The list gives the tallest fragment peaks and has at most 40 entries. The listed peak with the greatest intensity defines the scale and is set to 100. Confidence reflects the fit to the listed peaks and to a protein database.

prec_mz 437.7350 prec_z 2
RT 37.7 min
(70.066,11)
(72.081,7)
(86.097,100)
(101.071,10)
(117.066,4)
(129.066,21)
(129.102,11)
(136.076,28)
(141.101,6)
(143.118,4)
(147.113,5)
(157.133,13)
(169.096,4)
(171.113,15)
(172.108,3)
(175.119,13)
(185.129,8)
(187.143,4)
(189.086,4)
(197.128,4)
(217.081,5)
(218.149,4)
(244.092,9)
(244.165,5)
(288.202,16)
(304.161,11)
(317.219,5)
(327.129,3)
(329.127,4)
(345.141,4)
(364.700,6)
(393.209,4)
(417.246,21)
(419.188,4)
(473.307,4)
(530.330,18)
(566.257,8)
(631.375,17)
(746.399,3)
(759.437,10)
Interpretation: AGDTIEIR
Probability: 0.99
Modifications: none; Molecular formula: C36H63N11O14; Intensity explained: 59%; Cleavages seen: 6 of 7; Precursor neutral mass: 873.455 Da; Stretches of unproven order: A1-G2
Annotation: y1 +R 175.119, y2 +I 288.202, y3 +E 417.246, y4 +I 530.330, y5 +T 631.375, y6 +D 746.399, b2 +AG 129.066, b3 +D 244.092, b4 +T 345.141, y6-H2O^2 364.700, y7-H2O^2 393.209, b4-H2O 327.129, a2 101.071, int. DT-CO 189.086, int. DT 217.081, imm(L/I) 86.097

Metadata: enzyme=trypsin.